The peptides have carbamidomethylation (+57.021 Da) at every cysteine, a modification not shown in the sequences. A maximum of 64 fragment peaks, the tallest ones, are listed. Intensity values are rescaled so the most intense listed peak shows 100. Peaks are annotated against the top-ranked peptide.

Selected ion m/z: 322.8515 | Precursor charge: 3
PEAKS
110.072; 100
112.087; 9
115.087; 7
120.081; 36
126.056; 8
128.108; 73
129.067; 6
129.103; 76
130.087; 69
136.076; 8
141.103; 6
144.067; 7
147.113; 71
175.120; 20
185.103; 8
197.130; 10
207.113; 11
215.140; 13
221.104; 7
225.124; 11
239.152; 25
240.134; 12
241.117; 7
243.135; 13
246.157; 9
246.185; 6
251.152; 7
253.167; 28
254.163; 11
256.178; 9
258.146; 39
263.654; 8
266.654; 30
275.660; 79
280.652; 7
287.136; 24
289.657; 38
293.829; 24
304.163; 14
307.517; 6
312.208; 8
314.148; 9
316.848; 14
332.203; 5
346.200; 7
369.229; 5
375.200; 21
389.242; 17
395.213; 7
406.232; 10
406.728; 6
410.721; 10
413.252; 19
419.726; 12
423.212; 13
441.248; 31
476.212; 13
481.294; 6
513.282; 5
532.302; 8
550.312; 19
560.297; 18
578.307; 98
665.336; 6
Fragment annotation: 110.07 (imm. H), 112.09 (imm. R-NH3), 128.11 (a1), 129.10 (y1-H2O), 130.09 (y1-NH3), 147.11 (y1), 215.14 (internal LE-CO), 225.12 (internal LE-H2O), 243.14 (internal LE), 251.15 (internal HL), 258.15 (y2-H2O), 263.65 (y4++), 280.65 (b4-H2O++), 289.66 (b4++), 312.21 (b2), 316.85 (parent-H2O+++), 346.20 (b5++), 389.24 (y3), 410.72 (b6++), 413.25 (a3), 423.21 (internal REH), 441.25 (b3), 550.31 (a4), 560.30 (b4-H2O), 578.31 (b4)
Sequence: (+42.01)-IREHLEK
Est. probability: 0.60
Not ruled out: another sequence or form - 0.40
Neutral mass: 965.533 Da

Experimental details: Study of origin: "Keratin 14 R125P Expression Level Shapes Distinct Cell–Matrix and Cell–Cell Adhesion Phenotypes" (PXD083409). The sample was prepared from Homo sapiens. The study asks how the expression level of the dominant keratin 14 R125P mutation, which causes epidermolysis bullosa simplex, reshapes the adhesome and matrisome. Integrin adhesion complexes were isolated from isogenic human keratinocyte lines expressing defined ratios of wild-type and mutant K14 and quantified by label-free spectral-count proteomics. Recorded for this sample: material: integrin adhesion complexes from keratinocytes; time: 72 h culture; extract: DTBP-crosslinked integrin adhesion complex isolation, in-gel trypsin digestion. Enzyme: trypsin. Run on Q Exactive HF.